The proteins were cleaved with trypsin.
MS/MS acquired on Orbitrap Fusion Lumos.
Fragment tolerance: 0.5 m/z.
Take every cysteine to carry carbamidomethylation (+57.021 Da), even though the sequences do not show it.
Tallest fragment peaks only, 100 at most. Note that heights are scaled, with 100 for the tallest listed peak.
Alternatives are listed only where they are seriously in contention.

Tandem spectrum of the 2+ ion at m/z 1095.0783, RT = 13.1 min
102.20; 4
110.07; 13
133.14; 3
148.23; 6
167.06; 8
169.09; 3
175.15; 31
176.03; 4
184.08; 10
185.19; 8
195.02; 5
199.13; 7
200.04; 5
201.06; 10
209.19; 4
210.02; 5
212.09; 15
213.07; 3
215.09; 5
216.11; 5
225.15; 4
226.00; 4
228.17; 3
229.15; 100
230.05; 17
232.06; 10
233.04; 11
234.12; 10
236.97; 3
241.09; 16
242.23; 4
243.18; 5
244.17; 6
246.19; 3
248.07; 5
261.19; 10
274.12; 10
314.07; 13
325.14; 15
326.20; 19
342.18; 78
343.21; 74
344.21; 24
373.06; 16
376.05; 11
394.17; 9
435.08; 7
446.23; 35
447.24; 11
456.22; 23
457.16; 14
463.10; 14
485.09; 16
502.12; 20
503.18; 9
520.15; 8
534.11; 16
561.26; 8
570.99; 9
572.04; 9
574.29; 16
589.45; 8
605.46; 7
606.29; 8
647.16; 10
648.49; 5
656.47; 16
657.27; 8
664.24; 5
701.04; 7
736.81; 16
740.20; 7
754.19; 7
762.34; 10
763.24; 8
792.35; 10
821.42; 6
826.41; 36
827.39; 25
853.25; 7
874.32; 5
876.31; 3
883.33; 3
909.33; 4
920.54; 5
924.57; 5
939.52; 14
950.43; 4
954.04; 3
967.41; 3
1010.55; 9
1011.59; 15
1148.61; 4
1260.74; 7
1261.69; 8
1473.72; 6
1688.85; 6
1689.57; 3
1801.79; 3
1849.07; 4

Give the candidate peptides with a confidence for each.
NNICSQPDLHAIGLSIIPAR (confidence 0.99)

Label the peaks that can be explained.
175.15,y1
246.19,y2
456.22,y4
656.47,y6
826.41,y8
939.52,y9
1010.55,y10
574.29,y11(2+)
1260.74,y12
736.81,y14(2+)
229.15,b2
342.18,b3
502.12,b4
589.45,b5
228.17,y2-18
326.20,y3-17
212.09,b2-17
485.09,b4-17
201.06,a2
314.07,a3
561.26,a5
325.14,b3-17 or y3-18
110.07,imm. H
503.18,b4 13C

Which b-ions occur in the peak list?
b2, b3, b4 and b5.

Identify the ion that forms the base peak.
m/z 229.15 is identified as b2, representing the first 2 residues (NN), charge 1+.

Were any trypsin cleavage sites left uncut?
The peptide contains none.